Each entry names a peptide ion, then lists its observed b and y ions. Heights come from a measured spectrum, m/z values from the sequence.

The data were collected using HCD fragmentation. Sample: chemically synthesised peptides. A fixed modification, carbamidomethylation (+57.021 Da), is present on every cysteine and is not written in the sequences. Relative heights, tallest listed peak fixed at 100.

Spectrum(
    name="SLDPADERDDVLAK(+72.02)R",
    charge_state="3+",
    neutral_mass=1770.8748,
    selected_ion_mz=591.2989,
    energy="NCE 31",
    peak_mz=np.array([175.12,201.12,223.64,280.18,316.15,329.72,375.24,413.20,446.27,484.24,522.79,559.36,587.31,599.27,644.83,658.42,680.35,699.33,728.87,773.45,786.39,799.39,842.93,884.41,888.48,999.44,1114.46,1213.53,1359.69,1397.65]),
    relInt=np.array([8,30,1,1,13,1,1,1,4,1,2,5,21,1,11,4,11,1,100,2,28,1,1,1,1,1,1,1,1,1]),
    annotation=["y1","b2","y3^2","y4^2","b3","y5^2","y2","b4","y3","b5","y8^2","y4","y9^2","b6","y10^2","y5","y11^2","b13^2","y12^2","y6","y13^2","b14^2","y14^2","b8","y7","b9","b10","b11","y11","b13"]
)

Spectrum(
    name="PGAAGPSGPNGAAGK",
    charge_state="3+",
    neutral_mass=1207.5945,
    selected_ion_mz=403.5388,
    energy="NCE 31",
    peak_mz=np.array([138.09,147.11,155.08,173.61,204.13,226.12,259.14,275.17,297.16,346.21,428.22,451.23,492.25,538.26,556.28,595.28,758.38,855.43,863.40,934.44]),
    relInt=np.array([10,79,9,3,9,58,1,5,5,11,100,25,1,2,1,6,1,4,1,1]),
    annotation=["y3^2","y1","b2","y4^2","y2","b3","y6^2","y3","b4","y4","y10^2","b6","y12^2","b7","y14^2","b8","y9","y10","b11","b12"]
)

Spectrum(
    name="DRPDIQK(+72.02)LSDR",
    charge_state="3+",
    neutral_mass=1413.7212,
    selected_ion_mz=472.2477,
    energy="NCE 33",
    peak_mz=np.array([175.12,242.61,245.63,272.14,290.15,345.69,369.19,377.18,463.24,484.22,490.26,597.30,690.38,725.36,818.44,925.47]),
    relInt=np.array([56,2,1,9,5,3,7,58,5,100,75,27,43,34,6,8]),
    annotation=["y1","b4^2","y4^2","b2","y2","y5^2","b3","y3","b7^2","b4","y4","b5","y5","b6","y6","b7"]
)

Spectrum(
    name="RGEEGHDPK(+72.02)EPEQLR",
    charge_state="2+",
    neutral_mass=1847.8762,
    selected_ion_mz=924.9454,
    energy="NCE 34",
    peak_mz=np.array([175.12,214.13,288.20,343.17,391.16,416.26,472.22,529.24,539.75,604.27,642.36,666.30,717.32,771.40,781.32,818.38,837.89,846.89,878.38,971.52,1068.57,1078.49,1183.60,1207.53,1320.65,1377.68,1433.63,1506.72,1561.69,1635.76,1674.77,1692.78]),
    relInt=np.array([10,1,1,3,1,6,6,1,1,3,20,4,1,1,97,1,1,1,1,1,100,2,2,12,1,4,3,1,1,1,2,2]),
    annotation=["y1","b2","y2","b3","b7^2","y3","b4","b5","b9^2","b10^2","y5","b6","b12^2","y6","b7","y13^2","b14^2","y14^2","b8","y7","y8","b9","y9","b10","y10","y11","b12","y12","b13","y13","b14","y14"]
)

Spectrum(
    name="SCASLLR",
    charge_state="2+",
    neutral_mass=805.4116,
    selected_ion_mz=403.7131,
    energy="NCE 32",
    peak_mz=np.array([175.12,244.66,248.07,288.20,319.11,360.20,401.29,406.14,488.32,519.22,559.36,632.31,719.39]),
    relInt=np.array([30,1,24,12,3,7,6,1,35,1,100,1,4]),
    annotation=["y1","y4^2","b2","y2","b3","y6^2","y3","b4","y4","b5","y5","b6","y6"]
)

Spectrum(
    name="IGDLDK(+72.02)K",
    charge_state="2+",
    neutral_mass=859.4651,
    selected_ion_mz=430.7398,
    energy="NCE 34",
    peak_mz=np.array([147.11,171.11,286.14,347.23,462.26,575.34,690.37,747.39]),
    relInt=np.array([45,19,13,89,26,30,21,100]),
    annotation=["y1","b2","b3","y2","y3","y4","y5","y6"]
)

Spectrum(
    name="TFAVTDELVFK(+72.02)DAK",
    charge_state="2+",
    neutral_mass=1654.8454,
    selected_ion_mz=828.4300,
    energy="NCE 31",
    peak_mz=np.array([147.11,218.15,249.12,320.16,333.18,520.28,533.29,568.80,662.35,680.36,779.43,877.43,892.51,1021.56,1136.58,1237.63,1336.70,1407.74]),
    relInt=np.array([19,17,83,100,25,12,24,4,2,45,19,1,15,8,24,53,7,19]),
    annotation=["y1","y2","b2","b3","y3","b5","y4","y9^2","b11^2","y5","y6","b8","y7","y8","y9","y10","y11","y12"]
)

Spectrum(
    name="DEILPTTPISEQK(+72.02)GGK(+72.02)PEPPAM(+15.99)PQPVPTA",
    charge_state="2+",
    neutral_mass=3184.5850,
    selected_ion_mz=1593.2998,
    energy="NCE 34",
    peak_mz=np.array([191.10,245.08,288.16,358.16,471.24,484.28,709.39]),
    relInt=np.array([10,9,100,17,6,24,35]),
    annotation=["y2","b2","y3","b3","b4","y5","y7"]
)

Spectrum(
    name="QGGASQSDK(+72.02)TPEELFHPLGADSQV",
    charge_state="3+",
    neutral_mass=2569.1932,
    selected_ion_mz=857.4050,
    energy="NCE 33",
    peak_mz=np.array([118.09,186.09,246.14,314.15,333.18,401.18,516.73,529.24,731.30,786.40,923.46,931.41,1032.46,1070.53,1312.65,1538.75]),
    relInt=np.array([57,26,38,49,23,46,29,34,70,39,23,53,100,44,21,56]),
    annotation=["y1","b2","y2","b4","y3","b5","b10^2","b6","b8","y8","y9","b9","b10","y10","y12","y14"]
)

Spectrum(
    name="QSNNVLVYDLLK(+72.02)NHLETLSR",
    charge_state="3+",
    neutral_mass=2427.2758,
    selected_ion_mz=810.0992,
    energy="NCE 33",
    peak_mz=np.array([175.12,216.10,262.15,330.14,375.24,428.24,444.18,476.28,585.32,605.33,641.86,698.40,718.41,755.91,837.45,855.47,886.98,943.52,969.51,993.06,1169.63,1282.71,1395.80,1510.82,1673.89]),
    relInt=np.array([77,28,17,6,15,8,9,29,40,34,18,24,41,23,58,57,48,52,100,9,94,45,17,20,20]),
    annotation=["y1","b2","y2","b3","y3","y7^2","b4","y4","y9^2","y5","y10^2","y11^2","y6","y12^2","y13^2","y7","y14^2","y15^2","y8","y16^2","y9","y10","y11","y12","y13"]
)

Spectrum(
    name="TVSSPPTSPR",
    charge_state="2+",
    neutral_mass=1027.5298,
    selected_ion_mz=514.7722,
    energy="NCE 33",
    peak_mz=np.array([175.12,201.12,272.17,279.16,288.16,327.68,359.20,371.20,375.19,414.71,460.25,557.30,654.36,741.39,828.42,927.49]),
    relInt=np.array([4,26,3,4,3,28,1,1,1,5,2,14,36,11,100,1]),
    annotation=["y1","b2","y2","y5^2","b3","y6^2","y3","y7^2","b4","y8^2","y4","y5","y6","y7","y8","y9"]
)

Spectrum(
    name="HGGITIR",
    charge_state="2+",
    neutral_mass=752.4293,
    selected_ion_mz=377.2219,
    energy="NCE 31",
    peak_mz=np.array([175.12,195.09,233.62,252.11,288.20,365.19,389.25,466.24,502.33,559.36,579.32,616.38]),
    relInt=np.array([19,27,1,3,1,3,4,5,4,27,4,100]),
    annotation=["y1","b2","b5^2","b3","y2","b4","y3","b5","y4","y5","b6","y6"]
)

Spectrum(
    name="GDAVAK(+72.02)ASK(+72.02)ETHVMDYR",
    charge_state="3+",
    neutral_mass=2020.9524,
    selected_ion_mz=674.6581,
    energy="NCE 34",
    peak_mz=np.array([173.06,175.12,244.09,338.18,343.16,410.69,414.20,453.21,461.22,525.74,584.25,614.31,625.80,669.31,670.33,683.32,685.35,704.83,804.89,820.38,840.41,889.94,921.42,925.46,1050.47,1250.58,1337.62,1408.65]),
    relInt=np.array([9,14,52,100,8,3,5,7,7,1,16,1,4,11,5,11,1,19,12,16,17,2,19,1,18,6,15,17]),
    annotation=["b2","y1","b3","y2","b4","y6^2","b5","y3","y7^2","y8^2","y4","b6","y9^2","y10^2","b12^2","y5","b7","y11^2","y12^2","y6","y13^2","y14^2","y7","y15^2","y8","y9","y10","y11"]
)

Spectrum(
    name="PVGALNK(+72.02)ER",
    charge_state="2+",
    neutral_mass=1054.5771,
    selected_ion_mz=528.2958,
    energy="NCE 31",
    peak_mz=np.array([175.12,197.13,254.15,304.16,325.19,430.24,438.27,441.24,479.77,504.28,552.31,618.32,731.40,802.44,859.46,958.53]),
    relInt=np.array([21,27,12,5,9,3,2,1,2,6,1,13,18,9,100,23]),
    annotation=["y1","b2","b3","y2","b4","y7^2","b5","b8^2","y8^2","y3","b6","y4","y5","y6","y7","y8"]
)